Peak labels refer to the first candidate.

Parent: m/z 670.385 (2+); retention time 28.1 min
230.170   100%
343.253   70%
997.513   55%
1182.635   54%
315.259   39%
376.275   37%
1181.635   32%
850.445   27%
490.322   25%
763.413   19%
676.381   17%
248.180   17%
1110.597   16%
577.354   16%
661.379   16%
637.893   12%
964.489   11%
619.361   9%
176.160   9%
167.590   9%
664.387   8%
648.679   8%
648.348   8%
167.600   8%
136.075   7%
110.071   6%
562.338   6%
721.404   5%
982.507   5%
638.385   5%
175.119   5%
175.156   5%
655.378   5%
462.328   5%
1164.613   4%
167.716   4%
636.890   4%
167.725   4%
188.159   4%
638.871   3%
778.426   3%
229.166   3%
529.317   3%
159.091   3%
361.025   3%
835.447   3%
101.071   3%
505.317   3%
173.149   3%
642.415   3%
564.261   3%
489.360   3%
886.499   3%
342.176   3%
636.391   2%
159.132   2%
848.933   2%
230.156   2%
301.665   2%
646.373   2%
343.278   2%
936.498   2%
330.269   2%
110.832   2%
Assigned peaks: 376.275 is y1, 505.317 is y2, 562.338 is y3, 619.361 is y4, 676.381 is y5, 763.413 is y6, 850.445 is y7, 997.513 is y8, 343.253 is b1, 490.322 is b2, 577.354 is b3, 664.387 is b4, 721.404 is b5, 778.426 is b6, 835.447 is b7, 964.489 is b8, 646.373 is b4-H2O, 315.259 is a1, 462.328 is a2, 636.391 is a4, 936.498 is a8, 661.379 is precursor-H2O++, 230.170 is tag ion
Interpretation: [TMT6plex]-IFSSGGGEK[TMT6plex], probability 0.99
Modified residues: a TMT 6/10/11-plex tag on the N-terminus and a TMT 6/10/11-plex tag on K9; Elemental formula: C54[13C]8H100N12[15N]2O18; Intensity explained: 63%; Bonds covered: 8 of 8; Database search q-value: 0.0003; Source protein: Iron-sulfur cluster carrier protein (DQK91_17290, A0A6P1ZEL3); Protein positions: 224-232; Specificity: one end was not made by the enzyme

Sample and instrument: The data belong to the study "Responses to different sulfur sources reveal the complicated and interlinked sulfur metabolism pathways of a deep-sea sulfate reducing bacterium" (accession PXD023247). The sample derives from Oceanidesulfovibrio marinus. Recorded for this sample: run type: fraction series; strain: CS1; material: cells. The peptides result from digestion with trypsin. Instrument and fragmentation method: Q Exactive Plus, HCD.